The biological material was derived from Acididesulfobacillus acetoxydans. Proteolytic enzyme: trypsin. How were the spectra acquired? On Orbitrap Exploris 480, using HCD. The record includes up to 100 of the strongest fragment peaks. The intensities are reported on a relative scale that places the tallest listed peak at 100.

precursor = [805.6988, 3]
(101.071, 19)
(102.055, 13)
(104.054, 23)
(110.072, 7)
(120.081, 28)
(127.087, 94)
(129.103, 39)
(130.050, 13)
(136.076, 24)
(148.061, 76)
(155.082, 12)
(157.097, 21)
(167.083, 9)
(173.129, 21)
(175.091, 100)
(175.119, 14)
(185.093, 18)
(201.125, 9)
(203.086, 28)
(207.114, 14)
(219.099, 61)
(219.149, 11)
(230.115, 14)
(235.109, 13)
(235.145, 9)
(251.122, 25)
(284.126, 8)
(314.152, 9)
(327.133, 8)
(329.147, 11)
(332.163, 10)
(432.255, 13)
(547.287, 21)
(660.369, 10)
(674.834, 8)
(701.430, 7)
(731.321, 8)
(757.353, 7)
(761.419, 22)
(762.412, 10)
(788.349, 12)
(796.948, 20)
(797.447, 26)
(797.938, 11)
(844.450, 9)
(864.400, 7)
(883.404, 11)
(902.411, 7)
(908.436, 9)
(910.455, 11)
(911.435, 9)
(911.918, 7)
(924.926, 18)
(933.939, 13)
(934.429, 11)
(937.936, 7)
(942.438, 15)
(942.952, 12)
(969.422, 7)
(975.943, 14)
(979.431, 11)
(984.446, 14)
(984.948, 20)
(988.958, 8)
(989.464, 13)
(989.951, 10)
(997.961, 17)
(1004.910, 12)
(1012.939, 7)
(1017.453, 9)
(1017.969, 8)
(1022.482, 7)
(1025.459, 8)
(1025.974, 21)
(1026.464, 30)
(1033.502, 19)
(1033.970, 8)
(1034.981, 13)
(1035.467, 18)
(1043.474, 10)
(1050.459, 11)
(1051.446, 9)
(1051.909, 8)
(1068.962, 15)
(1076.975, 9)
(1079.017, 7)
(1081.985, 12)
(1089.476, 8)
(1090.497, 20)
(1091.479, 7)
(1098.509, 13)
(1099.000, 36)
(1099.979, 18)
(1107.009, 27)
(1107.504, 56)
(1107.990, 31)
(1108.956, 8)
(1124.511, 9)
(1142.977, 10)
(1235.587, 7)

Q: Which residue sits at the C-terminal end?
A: Glutamate, i.e. E.

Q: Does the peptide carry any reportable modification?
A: The answer is no.

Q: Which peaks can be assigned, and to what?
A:
  148.061 y1 +E
  219.099 y2 +A
  731.321 y7
  788.349 y8 +G
  1107.009 y21^2
  203.086 b2 +AM
  864.400 b8
  979.431 b9 +D
  1050.459 b10 +A
  1107.504 b11 +G
  1235.587 b12 +K
  757.353 b14^2 +FM
  984.446 b19^2
  1034.981 b20^2 +T
  1099.000 b21^2 +Q
  130.050 y1-H2O
  329.147 y3-H2O
  902.411 y17-NH3^2
  1089.476 b11-H2O
  975.943 b19-NH3^2
  1025.974 b20-H2O^2
  1026.464 b20-NH3^2
  1090.497 b21-NH3^2
  175.091 a2
  1022.482 a10
  284.126 internal PGE
  101.071 immonium Q
  102.055 immonium E
  104.054 immonium M
  120.081 immonium F
  136.076 immonium Y
  984.948 b19^2 isotope

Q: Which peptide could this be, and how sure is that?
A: AMGGYDLRDAGKFMNGPGETQAE
Chance of being right: 99%

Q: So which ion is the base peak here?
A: The ion at m/z 175.091 is a2, corresponding to the first 2 residues (AM), charge 1+, minus CO.

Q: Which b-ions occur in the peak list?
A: b2, b8, b9, b10, b11, b12, b14, b19, b20 and b21.

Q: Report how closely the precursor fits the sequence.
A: m/z calculated: 805.6950. Resulting error: +4.7 ppm.